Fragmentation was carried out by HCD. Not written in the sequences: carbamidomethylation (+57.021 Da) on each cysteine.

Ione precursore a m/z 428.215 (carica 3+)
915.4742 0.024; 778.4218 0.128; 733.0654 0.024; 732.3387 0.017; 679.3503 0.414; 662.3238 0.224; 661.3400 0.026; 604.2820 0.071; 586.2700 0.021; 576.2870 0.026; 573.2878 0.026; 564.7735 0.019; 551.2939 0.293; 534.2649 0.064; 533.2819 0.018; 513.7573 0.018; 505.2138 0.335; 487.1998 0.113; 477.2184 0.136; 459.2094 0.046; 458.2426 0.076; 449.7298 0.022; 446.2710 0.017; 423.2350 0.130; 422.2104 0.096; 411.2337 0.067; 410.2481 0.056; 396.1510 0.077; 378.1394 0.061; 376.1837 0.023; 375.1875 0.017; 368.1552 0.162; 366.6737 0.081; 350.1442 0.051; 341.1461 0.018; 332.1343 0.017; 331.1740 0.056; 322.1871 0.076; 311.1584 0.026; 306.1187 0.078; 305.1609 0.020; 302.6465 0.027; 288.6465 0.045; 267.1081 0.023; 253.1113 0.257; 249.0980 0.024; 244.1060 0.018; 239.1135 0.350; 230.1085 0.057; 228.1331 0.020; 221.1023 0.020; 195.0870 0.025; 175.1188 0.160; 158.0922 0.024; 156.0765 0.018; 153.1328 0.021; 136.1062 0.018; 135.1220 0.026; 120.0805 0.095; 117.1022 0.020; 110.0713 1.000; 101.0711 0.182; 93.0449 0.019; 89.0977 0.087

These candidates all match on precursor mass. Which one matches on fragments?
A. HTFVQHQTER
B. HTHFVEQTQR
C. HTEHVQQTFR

HTEHVQQTFR, choice C. Matches (b and y ions) = 3 for A, 4 for B and 17 for C.

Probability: 0.99
Fragment annotation: 101.07 Imm-Q, 110.07 Imm-H, 120.08 Imm-F, 158.09 y1-NH3, 175.12 y1, 221.10 b2-H2O, 228.13 int(VQ), 239.11 b2, 244.11 b4-H2O 2+, 249.10 int(EH-H2O), 253.11 b4 2+, 267.11 int(EH), 302.65 b5 2+, 305.16 y2-NH3, 322.19 y2, 331.17 y5-H2O 2+, 350.14 b3-H2O, 366.67 b6 2+, 368.16 b3, 422.21 precursor-H2O 3+, 423.24 y3, 449.73 y7-NH3 2+, 458.24 y7 2+, 477.22 a4, 487.20 b4-H2O, 505.21 b4, 513.76 y8-H2O 2+, 533.28 y4-H2O, 534.26 y4-NH3, 551.29 y4, 564.77 y9-NH3 2+, 573.29 y9 2+, 576.29 a5, 586.27 b5-H2O, 604.28 b5, 661.34 y5-H2O, 662.32 y5-NH3, 679.35 y5, 732.34 b6, 778.42 y6, 915.47 y7